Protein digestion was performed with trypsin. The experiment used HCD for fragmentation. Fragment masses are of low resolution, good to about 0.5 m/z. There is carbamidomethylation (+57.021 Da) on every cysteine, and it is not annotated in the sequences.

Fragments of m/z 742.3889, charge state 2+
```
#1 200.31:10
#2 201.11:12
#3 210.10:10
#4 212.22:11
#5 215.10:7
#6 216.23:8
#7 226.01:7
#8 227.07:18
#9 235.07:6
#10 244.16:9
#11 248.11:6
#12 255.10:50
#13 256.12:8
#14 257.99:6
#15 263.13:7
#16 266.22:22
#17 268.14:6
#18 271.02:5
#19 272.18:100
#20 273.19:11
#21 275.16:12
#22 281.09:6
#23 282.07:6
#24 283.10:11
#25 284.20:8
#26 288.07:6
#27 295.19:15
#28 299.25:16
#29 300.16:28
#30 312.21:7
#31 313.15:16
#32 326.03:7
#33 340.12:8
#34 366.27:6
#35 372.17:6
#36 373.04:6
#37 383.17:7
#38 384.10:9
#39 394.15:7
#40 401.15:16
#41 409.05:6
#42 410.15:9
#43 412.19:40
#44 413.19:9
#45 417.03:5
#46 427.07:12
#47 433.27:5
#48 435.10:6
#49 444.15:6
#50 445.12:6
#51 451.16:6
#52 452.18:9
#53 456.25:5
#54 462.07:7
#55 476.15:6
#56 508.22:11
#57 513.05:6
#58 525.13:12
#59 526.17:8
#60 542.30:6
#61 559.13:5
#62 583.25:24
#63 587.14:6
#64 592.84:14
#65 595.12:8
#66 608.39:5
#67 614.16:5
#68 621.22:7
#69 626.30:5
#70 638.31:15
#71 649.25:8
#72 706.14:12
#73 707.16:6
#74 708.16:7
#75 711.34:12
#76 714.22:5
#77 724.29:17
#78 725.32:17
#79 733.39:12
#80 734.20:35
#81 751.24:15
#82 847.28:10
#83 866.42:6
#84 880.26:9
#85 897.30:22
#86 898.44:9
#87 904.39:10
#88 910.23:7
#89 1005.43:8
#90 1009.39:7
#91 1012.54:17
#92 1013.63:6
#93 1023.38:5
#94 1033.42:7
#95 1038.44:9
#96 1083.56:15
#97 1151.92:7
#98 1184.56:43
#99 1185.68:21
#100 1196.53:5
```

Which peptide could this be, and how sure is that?
WLTADGEWIHKK
P(correct): 0.99
Other candidates: -

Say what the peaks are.
275.16 (y2); 412.19 (y3); 525.13 (y4); 711.34 (y5); 897.30 (y7); 1012.54 (y8); 1083.56 (y9); 1184.56 (y10); 592.84 (y10^2+); 300.16 (b2); 401.15 (b3); 587.14 (b5); 394.15 (y3-18); 508.22 (y4-17); 383.17 (b3-18); 626.30 (b6-18); 272.18 (a2); 373.04 (a3); 444.15 (a4); 559.13 (a5); 733.39 (prec-18^2+); 734.20 (prec-17^2+); 413.19 (y3 iso1); 898.44 (y7 iso1); 1013.63 (y8 iso1); 1185.68 (y10 iso1)

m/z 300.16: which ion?
That's b2 at m/z 300.16, in other words the first 2 residues (WL), charge 1+.

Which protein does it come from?
Carboxy-terminal processing protease CtpA (ctpA, O34666), residues 344 to 355.